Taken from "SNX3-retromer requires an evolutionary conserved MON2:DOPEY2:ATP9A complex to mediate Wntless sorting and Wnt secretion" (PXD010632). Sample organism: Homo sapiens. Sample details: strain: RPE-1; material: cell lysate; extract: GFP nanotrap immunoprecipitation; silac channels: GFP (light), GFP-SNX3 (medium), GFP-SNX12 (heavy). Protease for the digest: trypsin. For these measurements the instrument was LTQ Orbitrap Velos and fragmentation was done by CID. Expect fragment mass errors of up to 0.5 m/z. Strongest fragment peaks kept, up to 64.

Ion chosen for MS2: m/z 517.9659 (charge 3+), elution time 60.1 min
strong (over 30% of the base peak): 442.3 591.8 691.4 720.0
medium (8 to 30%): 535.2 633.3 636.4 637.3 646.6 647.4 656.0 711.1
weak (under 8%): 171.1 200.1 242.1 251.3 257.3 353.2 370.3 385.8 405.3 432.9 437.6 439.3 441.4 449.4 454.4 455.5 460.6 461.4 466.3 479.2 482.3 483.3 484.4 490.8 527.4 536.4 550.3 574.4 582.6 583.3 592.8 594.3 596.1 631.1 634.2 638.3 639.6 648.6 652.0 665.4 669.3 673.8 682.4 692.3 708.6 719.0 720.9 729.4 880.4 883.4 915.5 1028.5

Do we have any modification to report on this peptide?
Yes, specifically a heavy SILAC label on K13 and a heavy SILAC label on K14.

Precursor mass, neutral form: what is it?
Neutral mass: 1550.876 Da; formula: (m/z − 1.00728) × 3.

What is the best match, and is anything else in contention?
LGAQLADLHLDNK[Label:13C(6)15N(2)]K[Label:13C(6)15N(2)]
P(correct): 99%

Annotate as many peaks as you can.
171.1 (b2), 242.1 (b3), 353.2 (b4-NH3), 370.3 (b4), 405.3 (y3), 442.3 (y7 2+), 483.3 (b5), 535.2 (y9 2+), 574.4 (b11 2+), 591.8 (y10 2+), 633.3 (y5), 634.2 (y5 isotope), 656.0 (y11 2+), 669.3 (b7), 691.4 (y12 2+), 711.1 (y13-H2O 2+), 720.0 (y13 2+), 883.4 (y7)

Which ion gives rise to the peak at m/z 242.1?
Ion: b3. m/z: 242.1. Corresponds to the first 3 residues (LGA), charge 1+.

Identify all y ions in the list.
y3, y5, y7, y9, y10, y11, y12 and y13.

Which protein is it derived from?
Ketosamine-3-kinase (FN3KRP, Q9HA64), residues 103 to 116.